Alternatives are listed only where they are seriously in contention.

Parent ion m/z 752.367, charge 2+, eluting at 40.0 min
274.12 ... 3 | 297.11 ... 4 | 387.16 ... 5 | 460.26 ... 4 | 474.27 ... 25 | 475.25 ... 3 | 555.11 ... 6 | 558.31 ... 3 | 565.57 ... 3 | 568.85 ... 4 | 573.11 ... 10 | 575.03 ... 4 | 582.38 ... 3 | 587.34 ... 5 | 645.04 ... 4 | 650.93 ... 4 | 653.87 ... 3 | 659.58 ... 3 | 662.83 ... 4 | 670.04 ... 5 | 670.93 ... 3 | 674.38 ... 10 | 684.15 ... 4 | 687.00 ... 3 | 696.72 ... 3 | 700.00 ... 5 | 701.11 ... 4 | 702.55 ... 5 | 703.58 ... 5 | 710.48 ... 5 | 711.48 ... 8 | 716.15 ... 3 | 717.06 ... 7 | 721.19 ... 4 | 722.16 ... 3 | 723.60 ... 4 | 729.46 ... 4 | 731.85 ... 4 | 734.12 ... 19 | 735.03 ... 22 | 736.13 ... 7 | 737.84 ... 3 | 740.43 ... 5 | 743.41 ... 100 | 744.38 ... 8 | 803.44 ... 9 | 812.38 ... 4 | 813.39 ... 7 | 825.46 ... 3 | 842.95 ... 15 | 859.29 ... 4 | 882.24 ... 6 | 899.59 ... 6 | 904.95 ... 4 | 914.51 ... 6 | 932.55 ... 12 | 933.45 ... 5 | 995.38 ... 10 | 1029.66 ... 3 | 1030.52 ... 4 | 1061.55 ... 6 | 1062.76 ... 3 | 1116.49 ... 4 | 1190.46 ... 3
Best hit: QGQEEEESISIVR - 99%
Elemental formula: C61H102N18O26 | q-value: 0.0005 | Observed mass: 1502.719 Da
Peak identities:
274.12 ... 3 [y2] | 297.11 ... 4 [b3-NH3] | 387.16 ... 5 [y3] | 460.26 ... 4 [unassigned] | 474.27 ... 25 [y4] | 475.25 ... 3 [y4 iso1] | 555.11 ... 6 [b5-NH3] | 558.31 ... 3 [unassigned] | 565.57 ... 3 [unassigned] | 568.85 ... 4 [unassigned] | 573.11 ... 10 [unassigned] | 575.03 ... 4 [unassigned] | 582.38 ... 3 [unassigned] | 587.34 ... 5 [y5] | 645.04 ... 4 [unassigned] | 650.93 ... 4 [unassigned] | 653.87 ... 3 [unassigned] | 659.58 ... 3 [unassigned] | 662.83 ... 4 [unassigned] | 670.04 ... 5 [unassigned] | 670.93 ... 3 [unassigned] | 674.38 ... 10 [y6] | 684.15 ... 4 [b6-NH3] | 687.00 ... 3 [unassigned] | 696.72 ... 3 [unassigned] | 700.00 ... 5 [unassigned] | 701.11 ... 4 [unassigned] | 702.55 ... 5 [unassigned] | 703.58 ... 5 [unassigned] | 710.48 ... 5 [unassigned] | 711.48 ... 8 [unassigned] | 716.15 ... 3 [unassigned] | 717.06 ... 7 [unassigned] | 721.19 ... 4 [unassigned] | 722.16 ... 3 [unassigned] | 723.60 ... 4 [unassigned] | 729.46 ... 4 [unassigned] | 731.85 ... 4 [unassigned] | 734.12 ... 19 [unassigned] | 735.03 ... 22 [unassigned] | 736.13 ... 7 [unassigned] | 737.84 ... 3 [unassigned] | 740.43 ... 5 [unassigned] | 743.41 ... 100 [precursor-H2O++] | 744.38 ... 8 [unassigned] | 803.44 ... 9 [y7] | 812.38 ... 4 [unassigned] | 813.39 ... 7 [unassigned] | 825.46 ... 3 [unassigned] | 842.95 ... 15 [unassigned] | 859.29 ... 4 [unassigned] | 882.24 ... 6 [unassigned] | 899.59 ... 6 [unassigned] | 904.95 ... 4 [unassigned] | 914.51 ... 6 [y8-H2O] | 932.55 ... 12 [y8] | 933.45 ... 5 [y8 iso1] | 995.38 ... 10 [unassigned] | 1029.66 ... 3 [unassigned] | 1030.52 ... 4 [b9] | 1061.55 ... 6 [y9] | 1062.76 ... 3 [unassigned] | 1116.49 ... 4 [unassigned] | 1190.46 ... 3 [unassigned]

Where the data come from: Digestion: trypsin. Tandem mass spectra were obtained by CID. Expect fragment mass errors of up to 0.5 m/z.